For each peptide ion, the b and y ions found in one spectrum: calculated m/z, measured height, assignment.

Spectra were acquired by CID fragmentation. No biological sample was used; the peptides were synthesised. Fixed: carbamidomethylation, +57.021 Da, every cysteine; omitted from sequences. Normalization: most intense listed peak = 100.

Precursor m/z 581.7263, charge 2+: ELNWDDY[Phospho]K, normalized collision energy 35
243.13 6 b(2)
357.18 6 b(3)
390.14 29 y(2)
403.64 1 y(5)^2
460.66 64 y(6)^2
505.17 26 y(3)
517.20 2 y(7)^2
543.26 8 b(4)
620.20 100 y(4)
658.28 3 b(5)
773.31 11 b(6)
806.28 57 y(5)
920.32 25 y(6)
1016.34 7 b(7)

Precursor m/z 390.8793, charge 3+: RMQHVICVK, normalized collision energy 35
147.11 7 y(1)
208.61 1 b(3)^2
246.18 5 y(2)
260.15 3 y(4)^2
277.14 63 b(4)^2
288.15 4 b(2)
309.69 10 y(5)^2
326.67 43 b(5)^2
378.22 20 y(6)^2
383.21 10 b(6)^2
406.21 16 y(3)
416.21 34 b(3)
442.24 1 y(7)^2
463.23 31 b(7)^2
507.76 1 y(8)^2
512.76 13 b(8)^2
519.30 100 y(4)
553.27 68 b(4)
618.36 37 y(5)
652.33 5 b(5)
755.42 2 y(6)
765.42 4 b(6)

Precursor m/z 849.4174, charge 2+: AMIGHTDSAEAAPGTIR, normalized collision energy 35
446.27 3 y(4)
510.25 14 b(5)
543.32 100 y(5)
544.27 18 y(11)^2
594.80 1 y(12)^2
611.30 16 b(6)
614.36 32 y(6)
663.33 32 y(13)^2
685.40 41 y(7)
691.84 25 y(14)^2
726.32 16 b(7)
748.38 38 y(15)^2
813.36 12 b(8)
814.44 30 y(8)
884.39 10 b(9)
885.48 19 y(9)
972.51 38 y(10)
1013.44 23 b(10)
1084.47 26 b(11)
1087.54 48 y(11)
1155.51 74 b(12)
1188.59 64 y(12)
1325.64 8 y(13)
1382.67 12 y(14)
1495.75 1 y(15)
1523.72 4 b(16)

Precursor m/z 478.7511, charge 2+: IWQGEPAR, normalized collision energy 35
300.17 45 b(2)
329.17 4 y(6)^2
343.21 16 y(3)
422.21 17 y(7)^2
428.23 24 b(3)
472.25 3 y(4)
485.25 1 b(4)
529.27 52 y(5)
614.29 8 b(5)
657.33 100 y(6)
843.41 3 y(7)

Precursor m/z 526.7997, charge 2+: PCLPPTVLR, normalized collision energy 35
258.09 33 b(2)
341.72 2 y(6)^2
371.17 40 b(3)
468.23 1 b(4)
478.27 2 y(8)^2
585.37 5 y(5)
682.42 100 y(6)
795.51 39 y(7)
878.48 1 b(8)
955.54 4 y(8)

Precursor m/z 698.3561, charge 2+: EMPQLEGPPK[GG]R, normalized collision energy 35
514.31 1 y(3)
568.31 100 y(9)^2
599.29 3 b(5)
611.36 21 y(4)
633.83 2 y(10)^2
668.38 33 y(5)
728.33 6 b(6)
785.35 5 b(7)
797.43 13 y(6)
910.51 7 y(7)
1135.62 2 y(9)
1221.59 1 b(10)

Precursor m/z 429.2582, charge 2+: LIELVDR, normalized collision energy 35
227.18 35 b(2)
290.15 5 y(2)
356.22 10 b(3)
372.72 2 y(6)^2
389.21 13 y(3)
469.30 6 b(4)
502.30 16 y(4)
568.37 3 b(5)
631.34 100 y(5)
744.43 3 y(6)

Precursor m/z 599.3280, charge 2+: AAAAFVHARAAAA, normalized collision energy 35
214.12 4 b(3)
285.16 4 b(4)
303.17 2 y(4)
334.19 4 y(7)^2
370.20 2 b(8)^2
383.72 4 y(8)^2
432.22 11 b(5)
448.25 16 b(9)^2
457.25 9 y(9)^2
459.27 11 y(5)
483.77 35 b(10)^2
492.77 19 y(10)^2
519.29 94 b(11)^2
528.29 22 y(11)^2
530.30 18 y(6)
531.29 16 b(6)
554.80 100 b(12)^2
563.81 24 y(12)^2
667.36 39 y(7)
668.35 24 b(7)
739.39 9 b(8)
766.43 28 y(8)
895.49 2 b(9)
913.50 20 y(9)
966.53 1 b(10)
984.54 6 y(10)
1037.56 3 b(11)
1055.57 1 y(11)

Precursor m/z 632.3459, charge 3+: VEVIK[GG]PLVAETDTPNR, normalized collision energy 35
229.12 3 b(2)
244.13 3 y(4)^2
289.16 3 y(2)
301.65 3 y(5)^2
328.19 2 b(3)
342.21 9 b(5)^2
386.21 53 y(3)
390.73 21 b(6)^2
416.69 4 y(7)^2
441.27 3 b(4)
447.28 14 b(7)^2
452.21 11 y(8)^2
487.26 34 y(4)
496.81 95 b(8)^2
501.75 14 y(9)^2
532.33 55 b(9)^2
558.29 9 y(10)^2
596.85 91 b(10)^2
602.29 52 y(5)
606.81 26 y(11)^2
647.37 55 b(11)^2
683.41 53 b(5)
703.34 46 y(6)
704.89 49 b(12)^2
727.88 4 y(12)^2
755.41 100 b(13)^2
780.46 5 b(6)
784.43 2 y(13)^2
803.94 9 b(14)^2
832.38 26 y(7)
833.96 14 y(14)^2
860.96 9 b(15)^2
893.55 35 b(7)
898.48 3 y(15)^2
903.42 24 y(8)
992.61 27 b(8)
1002.49 3 y(9)
1063.65 9 b(9)
1192.69 2 b(10)

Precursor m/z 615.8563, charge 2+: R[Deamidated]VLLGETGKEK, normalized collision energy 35
257.16 6 b(2)
276.16 2 y(2)
370.24 11 b(3)
431.24 3 y(8)^2
461.27 4 y(4)
483.33 4 b(4)
487.78 12 y(9)^2
537.31 100 y(10)^2
562.32 10 y(5)
669.39 1 b(6)
691.36 3 y(6)
748.38 45 y(7)
861.47 26 y(8)
955.56 1 b(9)
974.55 36 y(9)
1073.62 9 y(10)
1084.60 4 b(10)

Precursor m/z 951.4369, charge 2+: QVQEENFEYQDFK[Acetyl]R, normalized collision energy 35
345.22 14 y(2)
356.19 7 b(3)
485.24 7 b(4)
492.29 32 y(3)
607.32 81 y(4)
614.28 10 b(5)
644.80 2 y(9)^2
709.32 1 y(10)^2
728.32 8 b(6)
735.38 72 y(5)
773.84 8 y(11)^2
837.87 69 y(12)^2
864.38 4 b(13)^2
875.39 6 b(7)
887.41 39 y(13)^2
898.44 100 y(6)
1004.43 16 b(8)
1027.48 75 y(7)
1167.50 17 b(9)
1174.55 44 y(8)
1288.60 52 y(9)
1295.55 17 b(10)
1410.58 10 b(11)
1417.64 21 y(10)
1546.68 16 y(11)
1557.65 8 b(12)
1674.74 12 y(12)
1727.75 8 b(13)

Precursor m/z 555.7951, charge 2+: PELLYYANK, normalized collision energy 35
227.10 42 b(2)
261.16 5 y(2)
332.19 7 y(3)
340.19 37 b(3)
442.75 2 y(7)^2
453.27 17 b(4)
495.26 25 y(4)
507.27 1 y(8)^2
616.33 10 b(5)
658.32 67 y(5)
771.40 59 y(6)
779.40 10 b(6)
850.43 5 b(7)
884.49 100 y(7)
964.48 3 b(8)
1013.53 17 y(8)

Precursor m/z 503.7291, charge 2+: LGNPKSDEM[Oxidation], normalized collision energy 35
166.05 7 y(1)
171.11 8 b(2)
285.16 30 b(3)
295.10 6 y(2)
299.17 4 b(6)^2
356.68 1 b(7)^2
361.65 7 y(6)^2
382.21 5 b(4)
410.12 17 y(3)
418.68 46 y(7)^2
421.21 2 b(8)^2
597.34 6 b(6)
712.36 18 b(7)
722.30 100 y(6)
836.35 24 y(7)
841.41 55 b(8)
893.37 15 y(8)